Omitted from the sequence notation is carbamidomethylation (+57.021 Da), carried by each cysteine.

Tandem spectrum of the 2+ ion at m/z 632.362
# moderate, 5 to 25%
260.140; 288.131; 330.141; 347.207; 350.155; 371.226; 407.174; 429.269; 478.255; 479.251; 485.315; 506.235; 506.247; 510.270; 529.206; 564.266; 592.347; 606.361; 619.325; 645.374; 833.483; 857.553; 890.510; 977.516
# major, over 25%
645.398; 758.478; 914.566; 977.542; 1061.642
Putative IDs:
1. MAFGVIGTQIVK - 90%
Mods: none
Chemical formula: C58H98N14O15S
Explained intensity: 57%
Protein match: Virion protein (A0A6M4BD22)
Protein positions: 1-12
Peaks accounted for:
645.398,y6
758.478,y7
857.553,y8
429.269,y8++
914.566,y9
1061.642,y10
350.155,b3
407.174,b4
506.247,b5
619.325,b6
371.226,y7-NH3++

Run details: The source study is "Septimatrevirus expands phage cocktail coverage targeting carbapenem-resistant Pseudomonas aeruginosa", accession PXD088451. Proteolysis was carried out with trypsin. Acquisition was done on timsTOF HT.